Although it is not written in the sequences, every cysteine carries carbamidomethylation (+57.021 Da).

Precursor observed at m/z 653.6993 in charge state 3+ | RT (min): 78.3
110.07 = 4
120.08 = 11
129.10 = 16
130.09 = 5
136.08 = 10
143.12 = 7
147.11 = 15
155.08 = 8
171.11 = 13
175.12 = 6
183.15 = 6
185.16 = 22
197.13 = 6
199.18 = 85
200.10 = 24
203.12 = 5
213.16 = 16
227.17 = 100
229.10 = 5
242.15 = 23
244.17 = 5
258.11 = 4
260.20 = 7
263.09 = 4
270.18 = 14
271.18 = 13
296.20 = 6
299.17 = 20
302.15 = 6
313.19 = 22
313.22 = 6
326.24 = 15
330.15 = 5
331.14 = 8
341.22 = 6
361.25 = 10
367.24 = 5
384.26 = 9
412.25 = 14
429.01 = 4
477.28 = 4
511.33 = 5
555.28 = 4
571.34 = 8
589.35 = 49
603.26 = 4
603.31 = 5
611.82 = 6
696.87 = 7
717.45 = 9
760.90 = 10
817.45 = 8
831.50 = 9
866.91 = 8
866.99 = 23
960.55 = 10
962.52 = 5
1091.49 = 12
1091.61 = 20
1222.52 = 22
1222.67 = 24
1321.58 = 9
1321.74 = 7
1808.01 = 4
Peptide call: ILVLGAAVMMENKPMTLK
Conf.: strong
Molecular formula: C87H155N21O23S3
Theoretical neutral mass: 1958.0767 Da
Mass error: -0.3 ppm
Explained intensity: 44%
From protein: Scavenger receptor class B member 1 (SCARB1, Q8WTV0)
Position in protein: 139-156
Taxon: Homo sapiens
Neutral mass: 1958.076 Da
Assignments:
- 227.17: b2
- 199.18: a2
- 200.10: GAA internal
- 242.15: LGA internal
- 313.19: LGAA internal
- 299.17: GAAV internal
- 129.10: y1-H2O
- 326.24: b3
- 147.11: y1
- 270.18: VLG internal
- 361.25: y3
- 260.20: y2
- 302.15: AVM internal
- 341.22: VLGA internal
- 330.15: PMT internal
- 130.09: y1-NH3

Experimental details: The sample derives from Homo sapiens. Conditions of this sample: clinical group: histologically normal; time: adult; material: adrenal gland; extract: SDS-PAGE gel protein fractionation; method: gel fractionation, LTQ Orbitrap Elite; fraction: 10. The fragments were produced by HCD.